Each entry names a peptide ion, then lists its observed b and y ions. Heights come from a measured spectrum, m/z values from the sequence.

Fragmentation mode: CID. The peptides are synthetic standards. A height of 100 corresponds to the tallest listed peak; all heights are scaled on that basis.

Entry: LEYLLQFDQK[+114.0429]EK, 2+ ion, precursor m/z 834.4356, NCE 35
- 908.447 : 100 = y6
- 1036.506 : 79 = y7
- 761.379 : 71 = y5
- 713.372 : 60 = y10 2+
- 1149.590 : 56 = y8
- 777.894 : 50 = y11 2+
- 519.281 : 38 = b4
- 406.197 : 37 = b3
- 632.365 : 35 = b5
- 646.352 : 29 = y4
- 1150.578 : 25 = b9
- 760.424 : 24 = b6
- 518.293 : 20 = y3
- 1022.519 : 17 = b8
- 907.492 : 16 = b7
- 1262.674 : 15 = y9
- 1521.758 : 13 = b11
- 1392.716 : 11 = b10
- 243.134 : 6 = b2
- 1425.737 : 5 = y10
- 276.155 : 2 = y2
- 696.862 : 2 = b10 2+

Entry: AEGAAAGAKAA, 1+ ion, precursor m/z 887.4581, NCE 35
- 798.410 : 100 = b10
- 727.373 : 74 = b9
- 471.220 : 11 = b6
- 400.183 : 7 = b5
- 488.283 : 7 = y6
- 599.278 : 7 = b8
- 687.378 : 7 = y9
- 528.241 : 6 = b7
- 630.357 : 5 = y8
- 816.421 : 3 = y10
- 559.320 : 2 = y7
- 329.146 : 1 = b4

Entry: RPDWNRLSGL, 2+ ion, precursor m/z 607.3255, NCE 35
- 845.463 : 100 = y7
- 369.188 : 57 = b3
- 254.161 : 27 = b2
- 960.490 : 27 = y8
- 1057.542 : 14 = y9
- 541.778 : 12 = b9 2+
- 413.209 : 9 = b6 2+
- 513.267 : 5 = b8 2+
- 529.275 : 5 = y9 2+
- 555.267 : 5 = b4
- 469.751 : 4 = b7 2+
- 389.239 : 3 = y4
- 669.310 : 3 = b5
- 545.341 : 2 = y5
- 659.383 : 2 = y6
- 189.123 : 1 = y2
- 276.155 : 1 = y3

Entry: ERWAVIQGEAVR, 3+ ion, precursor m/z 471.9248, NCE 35
- 442.243 : 100 = b7 2+
- 531.289 : 98 = y5
- 378.214 : 50 = b6 2+
- 642.336 : 49 = b5
- 386.719 : 41 = y7 2+
- 659.347 : 37 = y6
- 330.177 : 32 = y6 2+
- 755.420 : 22 = b6
- 642.862 : 14 = y11 2+
- 321.672 : 11 = b5 2+
- 345.224 : 11 = y3
- 535.275 : 9 = b9 2+
- 436.253 : 7 = y8 2+
- 274.187 : 6 = y2
- 543.267 : 6 = b4
- 772.431 : 5 = y7
- 175.119 : 4 = y1
- 620.328 : 4 = b11 2+
- 570.793 : 3 = b10 2+
- 266.148 : 2 = y5 2+
- 286.151 : 2 = b2
- 564.812 : 2 = y10 2+
- 883.478 : 2 = b7

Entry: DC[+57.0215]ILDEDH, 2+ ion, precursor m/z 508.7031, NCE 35
- 628.257 : 100 = y5
- 741.341 : 74 = y6
- 276.065 : 49 = b2
- 389.149 : 48 = b3
- 515.173 : 19 = y4
- 400.146 : 10 = y3
- 271.104 : 6 = y2
- 451.190 : 6 = y7 2+
- 502.233 : 6 = b4
- 617.260 : 6 = b5
- 371.174 : 5 = y6 2+
- 156.077 : 3 = y1
- 746.303 : 2 = b6

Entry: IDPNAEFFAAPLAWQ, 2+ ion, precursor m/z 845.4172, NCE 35
- 614.330 : 100 = y5
- 1076.505 : 94 = b10
- 685.367 : 88 = y6
- 1005.468 : 82 = b9
- 787.362 : 41 = b7
- 903.472 : 37 = y8
- 756.404 : 32 = y7
- 934.430 : 27 = b8
- 1050.541 : 24 = y9
- 640.294 : 20 = b6
- 1357.679 : 12 = b13
- 1543.758 : 12 = b14
- 1179.583 : 7 = y10
- 333.156 : 5 = y2
- 511.251 : 5 = b5
- 1286.642 : 5 = b12
- 404.193 : 2 = y3
- 440.214 : 2 = b4
- 1173.557 : 1 = b11

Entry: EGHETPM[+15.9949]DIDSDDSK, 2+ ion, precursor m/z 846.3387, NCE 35
- 1138.457 : 100 = y10
- 753.307 : 87 = y13 2+
- 1239.505 : 50 = y11
- 554.221 : 36 = b5
- 779.342 : 33 = y7
- 551.231 : 29 = y5
- 666.258 : 29 = y6
- 1141.447 : 19 = b10
- 1458.533 : 19 = b13
- 1368.547 : 16 = y12
- 453.173 : 14 = b4
- 913.336 : 14 = b8
- 781.817 : 13 = y14 2+
- 324.130 : 12 = b3
- 1026.420 : 12 = b9
- 894.369 : 8 = y8
- 349.172 : 7 = y3
- 798.309 : 6 = b7
- 1343.506 : 6 = b12
- 773.286 : 5 = b14 2+
- 464.199 : 4 = y4
- 569.732 : 3 = y10 2+
- 521.206 : 2 = y9 2+
- 571.227 : 2 = b10 2+
- 684.777 : 2 = y12 2+
- 1041.404 : 2 = y9
- 1228.479 : 2 = b11
- 1545.565 : 2 = b14
- 513.714 : 1 = b9 2+
- 729.770 : 1 = b13 2+

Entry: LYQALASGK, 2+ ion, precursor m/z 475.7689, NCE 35
- 674.383 : 100 = y7
- 419.227 : 38 = y8 2+
- 277.155 : 37 = b2
- 546.325 : 37 = y6
- 405.213 : 20 = b3
- 362.203 : 17 = y4
- 291.166 : 14 = y3
- 337.695 : 9 = y7 2+
- 589.334 : 9 = b5
- 660.372 : 8 = b6
- 837.446 : 5 = y8
- 204.134 : 3 = y2
- 747.404 : 3 = b7
- 804.425 : 1 = b8

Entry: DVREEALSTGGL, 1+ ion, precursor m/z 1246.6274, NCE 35
- 1131.600 : 100 = y11
- 629.289 : 4 = b5
- 1032.532 : 4 = y10
- 1115.533 : 4 = b11
- 813.410 : 2 = b7
- 1001.490 : 1 = b9
- 1058.511 : 1 = b10

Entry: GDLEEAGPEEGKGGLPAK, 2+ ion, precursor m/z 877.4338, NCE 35
- 1139.605 : 100 = y12
- 791.410 : 89 = y16 2+
- 1082.584 : 64 = y11
- 1439.665 : 57 = b15
- 1210.643 : 44 = y13
- 727.446 : 28 = y8
- 670.425 : 24 = y7
- 315.203 : 21 = y3
- 856.489 : 18 = y9
- 605.825 : 17 = y13 2+
- 542.330 : 16 = y6
- 1339.685 : 14 = y14
- 734.868 : 11 = y15 2+
- 672.284 : 9 = b7
- 1027.422 : 9 = b10
- 615.262 : 8 = b6
- 541.796 : 6 = y11 2+
- 570.306 : 6 = y12 2+
- 768.862 : 6 = b16 2+
- 1212.538 : 6 = b12
- 544.225 : 5 = b5
- 898.379 : 5 = b9
- 804.381 : 4 = b17 2+
- 1269.559 : 4 = b13
- 1326.581 : 4 = b14
- 1607.755 : 4 = b17
- 415.182 : 3 = b4
- 485.308 : 3 = y5
- 985.531 : 3 = y10
- 769.336 : 2 = b8
- 848.923 : 2 = y17 2+
- 1084.443 : 2 = b11
- 1468.728 : 2 = y15
- 720.336 : 1 = b15 2+

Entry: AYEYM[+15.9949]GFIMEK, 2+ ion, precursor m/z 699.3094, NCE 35
- 1034.469 : 100 = y8
- 724.370 : 74 = y6
- 1163.511 : 68 = y9
- 407.196 : 58 = y3
- 871.405 : 48 = y7
- 991.423 : 47 = b8
- 520.280 : 41 = y4
- 667.348 : 35 = y5
- 582.259 : 30 = y9 2+
- 674.249 : 29 = b5
- 1122.464 : 23 = b9
- 1251.506 : 23 = b10
- 663.791 : 22 = y10 2+
- 878.339 : 22 = b7
- 235.108 : 20 = b2
- 364.150 : 19 = b3
- 276.155 : 11 = y2
- 527.214 : 11 = b4
- 517.738 : 7 = y8 2+
- 436.206 : 4 = y7 2+
- 731.271 : 4 = b6

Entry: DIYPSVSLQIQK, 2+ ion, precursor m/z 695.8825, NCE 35
- 999.583 : 100 = y9
- 581.827 : 88 = y10 2+
- 500.295 : 53 = y9 2+
- 716.430 : 21 = y6
- 392.182 : 14 = b3
- 1162.647 : 7 = y10
- 675.335 : 6 = b6
- 229.118 : 5 = b2
- 902.531 : 5 = y8
- 516.314 : 4 = y4
- 629.398 : 4 = y5
- 815.499 : 4 = y7
- 1116.594 : 4 = b10
- 1244.652 : 4 = b11
- 388.255 : 3 = y3
- 875.451 : 3 = b8
- 1003.509 : 3 = b9
- 762.367 : 2 = b7
- 275.171 : 1 = y2
- 489.234 : 1 = b4